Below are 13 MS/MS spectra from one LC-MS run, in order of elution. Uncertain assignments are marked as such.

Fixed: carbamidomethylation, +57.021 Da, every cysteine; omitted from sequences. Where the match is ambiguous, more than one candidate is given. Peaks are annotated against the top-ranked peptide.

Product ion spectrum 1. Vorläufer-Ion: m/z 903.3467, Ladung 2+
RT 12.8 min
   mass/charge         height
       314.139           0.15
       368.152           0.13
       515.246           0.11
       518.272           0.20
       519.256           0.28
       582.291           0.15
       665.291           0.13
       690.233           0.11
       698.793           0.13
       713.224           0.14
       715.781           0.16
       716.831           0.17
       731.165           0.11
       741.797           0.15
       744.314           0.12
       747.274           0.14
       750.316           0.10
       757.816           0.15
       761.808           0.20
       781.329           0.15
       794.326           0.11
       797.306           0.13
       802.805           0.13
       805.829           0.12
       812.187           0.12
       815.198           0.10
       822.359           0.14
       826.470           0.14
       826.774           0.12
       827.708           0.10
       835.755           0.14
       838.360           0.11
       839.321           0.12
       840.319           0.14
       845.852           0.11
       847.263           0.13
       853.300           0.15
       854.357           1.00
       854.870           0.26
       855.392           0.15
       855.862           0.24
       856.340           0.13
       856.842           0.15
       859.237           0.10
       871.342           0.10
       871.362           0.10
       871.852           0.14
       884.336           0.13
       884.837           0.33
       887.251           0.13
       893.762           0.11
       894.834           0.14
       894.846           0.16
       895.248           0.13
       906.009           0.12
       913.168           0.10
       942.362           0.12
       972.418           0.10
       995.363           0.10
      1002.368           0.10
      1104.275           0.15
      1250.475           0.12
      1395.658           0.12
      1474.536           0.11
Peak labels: 665.29 -> y5; 839.32 -> y13++; 794.33 -> y6-H2O; 1474.54 -> y11-H2O; 761.81 -> y12-H3PO4++; 854.36 -> p-H3PO4++; 871.34 -> p-CH4SO++; 894.83 -> p-NH3++
Hits:
* GAGQQQS[+79.9663]QEM[+15.9949]M[+15.9949]EVDR [60%]

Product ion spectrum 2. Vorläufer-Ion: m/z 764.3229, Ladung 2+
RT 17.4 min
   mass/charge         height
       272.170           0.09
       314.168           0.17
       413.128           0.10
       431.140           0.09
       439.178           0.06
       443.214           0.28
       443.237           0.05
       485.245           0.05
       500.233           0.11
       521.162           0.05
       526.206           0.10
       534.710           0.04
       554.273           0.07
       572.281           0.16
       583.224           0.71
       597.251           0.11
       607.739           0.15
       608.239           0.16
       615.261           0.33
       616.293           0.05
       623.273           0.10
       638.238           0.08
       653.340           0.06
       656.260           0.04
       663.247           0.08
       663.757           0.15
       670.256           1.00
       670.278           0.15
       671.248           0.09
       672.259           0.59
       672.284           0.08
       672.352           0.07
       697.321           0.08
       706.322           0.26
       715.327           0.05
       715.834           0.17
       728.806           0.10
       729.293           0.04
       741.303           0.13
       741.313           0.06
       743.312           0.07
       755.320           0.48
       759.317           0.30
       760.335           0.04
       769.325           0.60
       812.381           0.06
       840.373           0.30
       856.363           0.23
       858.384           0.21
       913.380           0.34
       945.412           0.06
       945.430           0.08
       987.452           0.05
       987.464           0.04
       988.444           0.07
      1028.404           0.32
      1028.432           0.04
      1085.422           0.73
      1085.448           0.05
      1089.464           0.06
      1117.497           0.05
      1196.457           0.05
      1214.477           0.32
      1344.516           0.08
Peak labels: 272.17 -> y2; 439.18 -> y3; 526.21 -> y4; 583.22 -> y5; 670.26 -> y6; 769.33 -> y7; 856.36 -> y8; 913.38 -> y9; 1028.40 -> y10; 1085.42 -> y11; 1214.48 -> y12; 607.74 -> y12++; 672.26 -> y13++; 728.81 -> y14++; 314.17 -> b3; 443.21 -> b4; 500.23 -> b5; 615.26 -> b6; 672.28 -> b7; 759.32 -> b8; 858.38 -> b9; 945.41 -> b10; 1089.46 -> b12; 485.25 -> y5-H3PO4; 572.28 -> y6-H3PO4; 987.45 -> y11-H3PO4; 534.71 -> y11-NH3++; 1196.46 -> y12-H2O; 623.27 -> y13-H3PO4++; 663.25 -> y13-H2O++; 597.25 -> b6-H2O; 741.30 -> b8-H2O; 840.37 -> b9-H2O; 715.33 -> p-H3PO4++; 755.32 -> p-H2O++; 431.14 -> int. EEGD; 608.24 -> y12++ M+1
Hits:
* ALEEGDGSVSGSS[+79.9663]PR [95%]
Mods: phosphorylation on S13 | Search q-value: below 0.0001 | Taxon: Homo sapiens | Order not shown by the fragments: P14-R15

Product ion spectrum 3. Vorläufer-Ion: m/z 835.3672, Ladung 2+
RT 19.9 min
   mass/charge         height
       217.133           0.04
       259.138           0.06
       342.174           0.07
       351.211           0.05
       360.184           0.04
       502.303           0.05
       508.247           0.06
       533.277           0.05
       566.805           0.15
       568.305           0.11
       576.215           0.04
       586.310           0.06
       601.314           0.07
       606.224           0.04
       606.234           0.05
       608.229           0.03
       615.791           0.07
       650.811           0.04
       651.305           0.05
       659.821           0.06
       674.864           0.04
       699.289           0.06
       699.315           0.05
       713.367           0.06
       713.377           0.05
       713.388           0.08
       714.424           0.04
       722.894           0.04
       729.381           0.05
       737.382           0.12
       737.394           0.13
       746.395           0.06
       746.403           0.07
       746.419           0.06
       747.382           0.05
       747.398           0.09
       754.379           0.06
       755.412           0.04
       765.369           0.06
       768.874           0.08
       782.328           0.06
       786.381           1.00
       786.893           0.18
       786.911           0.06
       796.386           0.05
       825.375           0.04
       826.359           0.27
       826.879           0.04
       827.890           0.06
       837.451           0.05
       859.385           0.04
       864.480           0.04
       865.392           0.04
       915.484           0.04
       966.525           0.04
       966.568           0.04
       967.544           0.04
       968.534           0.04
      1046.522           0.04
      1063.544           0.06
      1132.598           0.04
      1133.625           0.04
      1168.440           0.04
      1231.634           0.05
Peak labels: 713.38 -> y6; 966.53 -> y8; 615.79 -> y10++; 699.29 -> y11++; 1168.44 -> b10; 1132.60 -> y10-H3PO4; 566.81 -> y10-H3PO4++; 342.17 -> b4-H3PO4; 606.22 -> b6-H3PO4; 859.39 -> b8-H3PO4; 576.22 -> b10-NH3++; 699.32 -> b13-H3PO4++; 786.38 -> p-H3PO4++; 826.36 -> p-H2O++; 351.21 -> int. PRP
Hits:
* GSKS[+79.9663]PS[+79.9663]PRPNMPVR [90%]
Mods: phosphorylation on S4 and phosphorylation on S6 | Taxon: Homo sapiens | Order not shown by the fragments: G1-K3, P5-S6, P7-R8, P9-N10, M11-R14

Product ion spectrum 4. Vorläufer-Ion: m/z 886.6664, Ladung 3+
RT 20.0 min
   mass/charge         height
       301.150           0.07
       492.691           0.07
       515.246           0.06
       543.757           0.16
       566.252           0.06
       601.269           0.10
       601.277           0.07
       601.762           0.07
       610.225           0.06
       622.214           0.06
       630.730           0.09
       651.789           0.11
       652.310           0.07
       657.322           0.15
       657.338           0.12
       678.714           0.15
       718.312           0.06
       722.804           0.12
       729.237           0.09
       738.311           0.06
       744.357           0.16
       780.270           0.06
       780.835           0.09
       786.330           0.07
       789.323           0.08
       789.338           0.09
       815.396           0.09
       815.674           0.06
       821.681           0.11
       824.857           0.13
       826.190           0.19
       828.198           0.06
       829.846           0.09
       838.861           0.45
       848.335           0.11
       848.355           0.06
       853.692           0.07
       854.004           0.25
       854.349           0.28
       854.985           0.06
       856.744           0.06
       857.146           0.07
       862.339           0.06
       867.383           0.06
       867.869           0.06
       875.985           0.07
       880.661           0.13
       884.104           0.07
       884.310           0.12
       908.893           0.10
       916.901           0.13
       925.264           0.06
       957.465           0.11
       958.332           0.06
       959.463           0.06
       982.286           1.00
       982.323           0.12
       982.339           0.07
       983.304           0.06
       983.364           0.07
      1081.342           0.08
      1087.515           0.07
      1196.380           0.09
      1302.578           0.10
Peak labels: 826.19 -> y6; 925.26 -> y7; 982.29 -> y8; 1081.34 -> y9; 1196.38 -> y10; 678.71 -> y11++; 729.24 -> y12++; 515.25 -> b4; 657.32 -> b6; 744.36 -> b7; 815.40 -> b8; 957.47 -> b10; 543.76 -> b11++; 601.27 -> b12++; 1302.58 -> b13; 651.79 -> b13++; 789.32 -> b15++; 838.86 -> b16++; 867.38 -> b17++; 916.90 -> b18++; 884.31 -> y8-H3PO4; 983.36 -> y9-H3PO4; 722.80 -> b14-H2O++; 829.85 -> b16-H2O++; 854.00 -> p-H3PO4+++; 880.66 -> p-H2O+++; 301.15 -> int. AASA
Hits:
* KEEQAASAAAEDTCDVGVS[+79.9663]S[+79.9663]DDDK [99%]
Mods: phosphorylation on S19 and phosphorylation on S20 | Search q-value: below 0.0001 | Taxon: Homo sapiens | Order not shown by the fragments: K1-Q4, S19-K24

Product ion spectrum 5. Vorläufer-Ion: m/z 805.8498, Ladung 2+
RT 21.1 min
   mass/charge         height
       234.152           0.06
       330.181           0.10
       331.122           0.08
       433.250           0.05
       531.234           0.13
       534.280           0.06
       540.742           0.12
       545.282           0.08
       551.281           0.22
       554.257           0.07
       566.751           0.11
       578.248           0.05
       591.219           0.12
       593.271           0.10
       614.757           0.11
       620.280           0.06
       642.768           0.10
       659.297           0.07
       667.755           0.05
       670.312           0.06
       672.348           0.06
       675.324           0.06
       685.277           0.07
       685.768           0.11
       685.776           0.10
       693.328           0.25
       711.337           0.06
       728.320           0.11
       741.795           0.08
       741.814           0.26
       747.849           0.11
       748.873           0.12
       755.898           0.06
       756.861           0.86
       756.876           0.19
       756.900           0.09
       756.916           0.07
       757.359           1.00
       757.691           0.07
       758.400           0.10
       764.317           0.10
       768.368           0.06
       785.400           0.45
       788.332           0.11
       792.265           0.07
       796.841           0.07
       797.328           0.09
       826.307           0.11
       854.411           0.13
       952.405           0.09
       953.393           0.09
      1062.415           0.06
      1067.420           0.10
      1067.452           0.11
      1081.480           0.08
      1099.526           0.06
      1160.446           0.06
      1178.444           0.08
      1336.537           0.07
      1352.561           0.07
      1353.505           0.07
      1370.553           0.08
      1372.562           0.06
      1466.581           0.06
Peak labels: 551.28 -> y4; 785.40 -> y6; 952.41 -> y7; 1067.42 -> y8; 685.28 -> y11++; 741.81 -> y12++; 659.30 -> b7; 826.31 -> b8; 768.37 -> y6-NH3; 854.41 -> y7-H3PO4; 1178.44 -> y9-NH3; 728.32 -> b8-H3PO4; 756.86 -> p-H3PO4++; 796.84 -> p-H2O++; 797.33 -> p-NH3++; 685.78 -> y11++ M+1
Hits:
* GALSSQDS[+79.9663]PHFQEK [90%]
Mods: phosphorylation on S8 | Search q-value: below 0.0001 | Taxon: Homo sapiens | Order not shown by the fragments: G1-A2, S4-Q6, P9-H10, F11-K14

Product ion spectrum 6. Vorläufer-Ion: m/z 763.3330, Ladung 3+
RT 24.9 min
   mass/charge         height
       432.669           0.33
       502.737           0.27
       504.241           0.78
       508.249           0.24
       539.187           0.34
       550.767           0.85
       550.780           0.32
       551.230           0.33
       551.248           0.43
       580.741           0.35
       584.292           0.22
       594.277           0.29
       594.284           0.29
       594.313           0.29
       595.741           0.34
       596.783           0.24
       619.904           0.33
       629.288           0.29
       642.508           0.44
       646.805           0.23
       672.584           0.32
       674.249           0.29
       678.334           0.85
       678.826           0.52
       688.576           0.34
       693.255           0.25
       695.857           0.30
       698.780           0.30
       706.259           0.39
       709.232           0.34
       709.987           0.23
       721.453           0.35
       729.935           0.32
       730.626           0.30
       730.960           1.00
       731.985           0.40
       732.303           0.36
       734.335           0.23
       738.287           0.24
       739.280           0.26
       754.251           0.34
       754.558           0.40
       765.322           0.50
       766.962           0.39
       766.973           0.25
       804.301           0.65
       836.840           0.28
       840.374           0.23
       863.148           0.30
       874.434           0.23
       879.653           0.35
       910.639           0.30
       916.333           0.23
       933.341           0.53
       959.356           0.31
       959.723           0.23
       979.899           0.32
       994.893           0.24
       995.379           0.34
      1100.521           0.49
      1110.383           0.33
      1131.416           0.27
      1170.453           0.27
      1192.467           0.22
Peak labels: 504.24 -> y4; 874.43 -> y7; 1100.52 -> y9; 550.77 -> y9++; 594.28 -> y10++; 678.33 -> y12++; 804.30 -> b9; 933.34 -> b10; 551.23 -> b12++; 734.34 -> y13-NH3++; 1170.45 -> b13-H2O; 594.28 -> b14-H3PO4++; 698.78 -> b15-H2O++
Hits:
* S[+79.9663]GGSGHAVAEPASPEQELDQNK [70%]
* SGGS[+79.9663]GHAVAEPASPEQELDQNK [20%]
The fragments leave the site open.
Taxon: Homo sapiens

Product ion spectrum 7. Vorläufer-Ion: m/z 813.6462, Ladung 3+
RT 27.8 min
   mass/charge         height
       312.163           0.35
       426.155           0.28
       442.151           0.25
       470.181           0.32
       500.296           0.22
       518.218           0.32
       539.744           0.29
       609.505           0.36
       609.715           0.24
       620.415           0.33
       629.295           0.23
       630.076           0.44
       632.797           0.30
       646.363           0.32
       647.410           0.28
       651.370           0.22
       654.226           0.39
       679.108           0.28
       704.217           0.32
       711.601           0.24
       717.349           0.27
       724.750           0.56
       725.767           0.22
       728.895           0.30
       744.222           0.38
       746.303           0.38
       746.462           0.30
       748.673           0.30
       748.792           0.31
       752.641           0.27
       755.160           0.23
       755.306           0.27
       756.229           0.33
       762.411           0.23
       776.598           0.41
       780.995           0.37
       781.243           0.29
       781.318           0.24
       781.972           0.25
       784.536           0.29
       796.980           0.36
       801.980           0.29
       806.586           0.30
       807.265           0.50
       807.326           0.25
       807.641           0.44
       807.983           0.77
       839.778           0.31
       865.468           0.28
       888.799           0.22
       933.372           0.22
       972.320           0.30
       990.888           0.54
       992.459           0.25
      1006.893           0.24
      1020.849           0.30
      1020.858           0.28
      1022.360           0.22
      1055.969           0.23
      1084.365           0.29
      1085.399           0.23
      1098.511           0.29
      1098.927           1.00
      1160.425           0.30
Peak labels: 646.36 -> y5; 724.75 -> b12++; 839.78 -> b14++; 1084.37 -> b18++; 442.15 -> b4-H2O; 781.00 -> p-H3PO4+++; 807.64 -> p-H2O+++; 807.98 -> p-NH3+++
Hits:
* NESEDNKFSDDS[+79.9663]DDDFVQPR [25%]
* NESEDNKFS[+79.9663]DDSDDDFVQPR [20%]
* NES[+79.9663]EDNKFSDDSDDDFVQPR [15%]
The fragments leave the site open.

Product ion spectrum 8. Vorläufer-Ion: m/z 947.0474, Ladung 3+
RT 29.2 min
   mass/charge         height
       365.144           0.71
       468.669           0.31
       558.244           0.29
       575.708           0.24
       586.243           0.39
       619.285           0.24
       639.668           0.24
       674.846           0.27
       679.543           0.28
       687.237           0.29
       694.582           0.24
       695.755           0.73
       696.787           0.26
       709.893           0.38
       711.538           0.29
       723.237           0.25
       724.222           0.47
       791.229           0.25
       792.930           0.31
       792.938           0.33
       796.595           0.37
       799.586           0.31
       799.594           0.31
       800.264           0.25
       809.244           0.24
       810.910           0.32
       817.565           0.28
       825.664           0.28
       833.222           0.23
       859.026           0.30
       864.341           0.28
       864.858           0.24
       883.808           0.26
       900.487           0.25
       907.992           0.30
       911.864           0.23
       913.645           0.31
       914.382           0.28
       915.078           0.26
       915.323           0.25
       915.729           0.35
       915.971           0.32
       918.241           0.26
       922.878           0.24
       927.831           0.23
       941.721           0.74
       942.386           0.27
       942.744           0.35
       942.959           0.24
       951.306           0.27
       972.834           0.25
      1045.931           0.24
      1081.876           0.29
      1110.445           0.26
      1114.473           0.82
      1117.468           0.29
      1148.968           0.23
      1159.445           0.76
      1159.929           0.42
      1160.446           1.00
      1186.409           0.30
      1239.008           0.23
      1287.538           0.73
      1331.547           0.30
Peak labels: no assignments
Hits: unknown

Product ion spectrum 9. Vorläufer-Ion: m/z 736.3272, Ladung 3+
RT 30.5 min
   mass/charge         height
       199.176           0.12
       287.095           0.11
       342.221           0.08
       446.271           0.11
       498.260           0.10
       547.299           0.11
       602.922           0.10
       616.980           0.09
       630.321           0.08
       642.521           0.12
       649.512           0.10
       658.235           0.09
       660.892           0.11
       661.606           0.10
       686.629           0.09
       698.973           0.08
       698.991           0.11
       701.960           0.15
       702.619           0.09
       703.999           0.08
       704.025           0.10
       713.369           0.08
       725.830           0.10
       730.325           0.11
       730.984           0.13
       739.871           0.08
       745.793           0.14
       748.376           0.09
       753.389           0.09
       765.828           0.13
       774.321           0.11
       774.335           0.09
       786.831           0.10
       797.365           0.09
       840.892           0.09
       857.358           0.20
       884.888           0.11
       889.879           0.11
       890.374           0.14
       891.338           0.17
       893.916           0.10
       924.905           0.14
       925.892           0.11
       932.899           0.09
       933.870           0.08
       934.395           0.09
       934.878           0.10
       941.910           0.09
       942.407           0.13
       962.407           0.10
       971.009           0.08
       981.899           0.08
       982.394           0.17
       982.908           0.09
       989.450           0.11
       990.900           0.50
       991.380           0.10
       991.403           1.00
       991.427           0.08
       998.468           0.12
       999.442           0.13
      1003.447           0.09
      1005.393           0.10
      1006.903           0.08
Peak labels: 774.34 -> y14++; 889.88 -> y17++; 990.90 -> y19++; 765.83 -> y14-NH3++; 797.37 -> y16-H3PO4++; 840.89 -> y17-H3PO4++; 941.91 -> y19-H3PO4++; 981.90 -> y19-H2O++; 982.39 -> y19-NH3++; 998.47 -> y20-H3PO4++; 498.26 -> b5-H2O; 730.33 -> p-H2O+++; 890.37 -> y17++ M+1; 942.41 -> y19-H3PO4++ M+1; 991.40 -> y19++ M+1
Hits:
* LIDSSGSASVLTHS[+79.9663]S[+79.9663]SGNSLK [10%]
* LIDSSGSASVLTHSS[+79.9663]SGNS[+79.9663]LK [10%]
* LIDSSGSASVLTHS[+79.9663]SSGNS[+79.9663]LK [10%]
* LIDSSGSASVLTHSS[+79.9663]S[+79.9663]GNSLK [10%]
The fragments leave the site open.

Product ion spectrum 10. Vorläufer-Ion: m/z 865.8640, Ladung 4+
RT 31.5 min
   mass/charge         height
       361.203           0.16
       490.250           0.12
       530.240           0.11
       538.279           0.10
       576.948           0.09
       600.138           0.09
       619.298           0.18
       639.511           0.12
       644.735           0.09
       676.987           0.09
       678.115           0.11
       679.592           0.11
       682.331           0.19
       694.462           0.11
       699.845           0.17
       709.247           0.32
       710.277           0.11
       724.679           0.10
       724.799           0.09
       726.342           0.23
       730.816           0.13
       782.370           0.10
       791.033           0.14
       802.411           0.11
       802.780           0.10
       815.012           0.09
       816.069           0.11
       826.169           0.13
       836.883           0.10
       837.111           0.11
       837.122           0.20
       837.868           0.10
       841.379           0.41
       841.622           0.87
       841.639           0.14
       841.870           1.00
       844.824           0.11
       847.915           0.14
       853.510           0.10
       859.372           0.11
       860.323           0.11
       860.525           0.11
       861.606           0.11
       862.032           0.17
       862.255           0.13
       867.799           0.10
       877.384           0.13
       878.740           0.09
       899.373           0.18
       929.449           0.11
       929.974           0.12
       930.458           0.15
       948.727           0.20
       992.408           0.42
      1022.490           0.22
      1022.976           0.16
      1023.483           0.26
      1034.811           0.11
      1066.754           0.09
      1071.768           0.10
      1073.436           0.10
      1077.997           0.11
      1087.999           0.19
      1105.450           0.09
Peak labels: 361.20 -> y3; 490.25 -> y4; 619.30 -> y5; 877.38 -> y7; 992.41 -> y8; 644.74 -> y10++; 709.25 -> y11++; 576.95 -> b17+++; 929.45 -> b18++; 1022.49 -> b20++; 862.03 -> b24+++; 1105.45 -> b30+++; 859.37 -> y7-H2O; 1078.00 -> b21-H2O++; 841.38 -> p-H3PO4++++; 861.61 -> p-NH3++++; 841.62 -> p-H3PO4++++ M+1; 841.87 -> p-H3PO4++++ M+2
Hits:
* CGSGPVHISGQHLVAVEEDAES[+79.9663]EDEEEEDVK [75%]
* CGSGPVHIS[+79.9663]GQHLVAVEEDAESEDEEEEDVK [10%]
The fragments leave the site open.
Taxon: Homo sapiens

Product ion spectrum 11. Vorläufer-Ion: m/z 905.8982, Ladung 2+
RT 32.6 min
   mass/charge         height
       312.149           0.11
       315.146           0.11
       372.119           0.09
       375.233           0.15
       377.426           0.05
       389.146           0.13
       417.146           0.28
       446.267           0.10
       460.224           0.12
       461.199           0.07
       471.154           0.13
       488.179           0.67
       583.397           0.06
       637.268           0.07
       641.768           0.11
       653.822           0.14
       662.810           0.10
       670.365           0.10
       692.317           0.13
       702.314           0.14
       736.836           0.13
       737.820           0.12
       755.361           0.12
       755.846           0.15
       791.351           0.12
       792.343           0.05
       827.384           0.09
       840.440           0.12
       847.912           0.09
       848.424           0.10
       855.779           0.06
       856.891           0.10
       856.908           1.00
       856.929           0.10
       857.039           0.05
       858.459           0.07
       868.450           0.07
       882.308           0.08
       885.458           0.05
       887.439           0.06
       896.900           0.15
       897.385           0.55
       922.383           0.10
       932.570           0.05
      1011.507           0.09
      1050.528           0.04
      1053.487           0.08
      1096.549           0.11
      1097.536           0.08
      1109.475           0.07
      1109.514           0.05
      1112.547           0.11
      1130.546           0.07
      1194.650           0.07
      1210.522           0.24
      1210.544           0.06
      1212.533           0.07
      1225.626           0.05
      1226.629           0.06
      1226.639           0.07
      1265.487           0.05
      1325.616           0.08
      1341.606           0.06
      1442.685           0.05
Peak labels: 375.23 -> y3; 446.27 -> y4; 670.37 -> y6; 885.46 -> y8; 1109.48 -> y10; 1210.52 -> y11; 417.15 -> b3; 488.18 -> b4; 702.31 -> b6; 1011.51 -> y10-H3PO4; 1112.55 -> y11-H3PO4; 1225.63 -> y12-H3PO4; 471.15 -> b4-NH3; 389.15 -> a3; 856.91 -> p-H3PO4++; 896.90 -> p-H2O++; 897.39 -> p-NH3++; 1226.63 -> y12-H3PO4 M+1
Hits:
* [+42.0106]-MENALTGS[+79.9663]QSSHASLR [75%]
* [+42.0106]-MENALTGSQS[+79.9663]SHASLR [25%]
The fragments leave the site open.
Taxon: Homo sapiens

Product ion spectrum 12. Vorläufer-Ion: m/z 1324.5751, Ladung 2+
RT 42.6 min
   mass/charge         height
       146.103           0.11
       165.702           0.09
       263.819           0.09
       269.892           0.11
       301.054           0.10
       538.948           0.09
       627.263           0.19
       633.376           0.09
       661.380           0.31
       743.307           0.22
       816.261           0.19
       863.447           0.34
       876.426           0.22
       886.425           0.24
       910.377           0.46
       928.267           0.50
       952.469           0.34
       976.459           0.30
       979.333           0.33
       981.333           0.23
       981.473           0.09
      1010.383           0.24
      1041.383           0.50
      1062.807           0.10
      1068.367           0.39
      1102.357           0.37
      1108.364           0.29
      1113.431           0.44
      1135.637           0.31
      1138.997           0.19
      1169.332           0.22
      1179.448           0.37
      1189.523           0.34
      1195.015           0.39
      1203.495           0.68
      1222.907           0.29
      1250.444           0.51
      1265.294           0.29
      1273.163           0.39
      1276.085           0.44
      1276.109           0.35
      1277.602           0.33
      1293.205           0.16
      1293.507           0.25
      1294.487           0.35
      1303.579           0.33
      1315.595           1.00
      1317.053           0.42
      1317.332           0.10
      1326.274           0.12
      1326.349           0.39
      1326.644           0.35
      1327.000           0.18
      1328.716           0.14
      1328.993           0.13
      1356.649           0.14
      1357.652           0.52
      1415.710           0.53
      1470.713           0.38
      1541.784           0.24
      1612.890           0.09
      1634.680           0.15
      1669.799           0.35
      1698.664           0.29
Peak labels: 816.26 -> y6; 979.33 -> y7; 1108.36 -> y8; 1203.50 -> y20++; 886.43 -> b8; 1356.65 -> b12; 1669.80 -> b15; 1010.38 -> y8-H3PO4; 1195.02 -> y20-NH3++
Hits:
* LEQLESGEEELVLAEYES[+79.9663]DEEK [85%]
Mods: phosphorylation on S18 | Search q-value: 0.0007 | Order not shown by the fragments: L1-E2, Q3-E8, E9-V12, L13-A14, E17-K22

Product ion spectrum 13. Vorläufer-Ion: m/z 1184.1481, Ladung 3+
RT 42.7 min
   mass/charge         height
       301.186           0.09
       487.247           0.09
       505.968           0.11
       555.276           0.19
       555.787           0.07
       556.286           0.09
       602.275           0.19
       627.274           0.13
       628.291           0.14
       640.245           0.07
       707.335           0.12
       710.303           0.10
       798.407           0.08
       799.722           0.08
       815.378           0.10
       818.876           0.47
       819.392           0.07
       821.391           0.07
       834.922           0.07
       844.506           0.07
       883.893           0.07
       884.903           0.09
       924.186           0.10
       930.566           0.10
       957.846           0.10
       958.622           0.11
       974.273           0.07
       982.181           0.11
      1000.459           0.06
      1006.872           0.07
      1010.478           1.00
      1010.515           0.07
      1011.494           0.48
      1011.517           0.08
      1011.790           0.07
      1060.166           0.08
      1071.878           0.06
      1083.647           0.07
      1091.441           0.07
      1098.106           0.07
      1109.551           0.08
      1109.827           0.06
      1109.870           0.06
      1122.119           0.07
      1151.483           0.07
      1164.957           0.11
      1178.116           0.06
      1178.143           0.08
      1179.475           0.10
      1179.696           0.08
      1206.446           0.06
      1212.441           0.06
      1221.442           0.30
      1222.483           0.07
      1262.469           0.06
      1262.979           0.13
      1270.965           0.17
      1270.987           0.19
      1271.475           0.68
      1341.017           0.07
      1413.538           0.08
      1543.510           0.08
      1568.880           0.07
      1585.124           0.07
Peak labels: 301.19 -> y3; 487.25 -> y5; 602.28 -> y6; 798.41 -> y8; 1010.48 -> y10; 1109.55 -> y11; 555.28 -> y11++; 818.88 -> y15++; 815.38 -> b8; 1000.46 -> b10; 1151.48 -> p-H3PO4+++; 1178.14 -> p-H2O+++; 627.27 -> int. PEDWV
Hits:
* TDPASLETGQDS[+79.9663]EDDSGEPEDWVPDPVDADPGK [40%]
* TDPASLETGQDSEDDS[+79.9663]GEPEDWVPDPVDADPGK [40%]
* T[+79.9663]DPASLETGQDSEDDSGEPEDWVPDPVDADPGK [5%]
The fragments leave the site open.
Taxon: Homo sapiens

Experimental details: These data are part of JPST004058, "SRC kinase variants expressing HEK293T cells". The sample material stems from Homo sapiens. Conditions of this sample: strain: HEK293T; material: cell lysate; extract: TiO2 phosphopeptide enrichment; genotype: GFP only (control). The digesting enzyme was trypsin.